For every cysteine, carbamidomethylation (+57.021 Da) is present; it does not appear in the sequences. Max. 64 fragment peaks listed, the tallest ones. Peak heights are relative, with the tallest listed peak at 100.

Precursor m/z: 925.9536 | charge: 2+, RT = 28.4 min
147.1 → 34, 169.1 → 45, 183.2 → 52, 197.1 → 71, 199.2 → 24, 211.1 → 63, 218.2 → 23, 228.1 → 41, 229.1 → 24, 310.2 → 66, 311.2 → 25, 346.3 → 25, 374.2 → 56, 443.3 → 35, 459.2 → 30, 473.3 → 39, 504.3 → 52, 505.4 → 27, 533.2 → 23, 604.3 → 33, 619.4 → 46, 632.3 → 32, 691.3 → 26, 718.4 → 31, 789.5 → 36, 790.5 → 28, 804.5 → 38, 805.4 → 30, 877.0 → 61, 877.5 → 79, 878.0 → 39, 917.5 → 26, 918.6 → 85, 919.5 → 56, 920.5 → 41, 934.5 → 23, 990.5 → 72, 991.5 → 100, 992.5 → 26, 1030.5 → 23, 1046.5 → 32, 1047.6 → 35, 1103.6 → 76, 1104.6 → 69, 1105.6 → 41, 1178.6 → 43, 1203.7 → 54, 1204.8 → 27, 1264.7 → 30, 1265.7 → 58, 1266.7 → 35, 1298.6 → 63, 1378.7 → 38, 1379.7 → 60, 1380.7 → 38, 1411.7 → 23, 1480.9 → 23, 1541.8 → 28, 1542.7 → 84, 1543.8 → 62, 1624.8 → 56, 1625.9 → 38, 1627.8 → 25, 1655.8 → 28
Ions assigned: {"147.1": "y1 +K", "218.2": "y2 +A", "504.3": "y5 +ATN", "619.4": "y6 +D", "718.4": "y7 +V", "789.5": "y8 +A", "918.6": "y9 +E", "1046.5": "y10 +Q", "1264.7": "y12 +SM", "1378.7": "y13 +N", "1541.8": "y14 +Y", "197.1": "b2 +VP", "310.2": "b3 +I", "473.3": "b4 +Y", "805.4": "b7 +NSM", "169.1": "a2", "919.5": "y9 M+1"}
Match: VPIYNSMQEAVDATNAK (almost certain)
Chemical formula: C79H127N21O28S; Theoretical neutral mass: 1849.8880 Da; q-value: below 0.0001; Organism: Nitrosopumilus maritimus; Order not fixed by the main ion series: V1-P2, S6-M7, A13-N15

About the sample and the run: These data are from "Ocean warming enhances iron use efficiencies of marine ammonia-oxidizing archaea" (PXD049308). Sample: Nitrosopumilus maritimus SCM1. Sample details: strain: SCM1; material: whole cells; medium: trace metal clean medium with 1 mM ammonia. Digested with trypsin. The instrument used was Orbitrap Fusion. Fragments were measured at unit resolution, so match them within 0.5 m/z.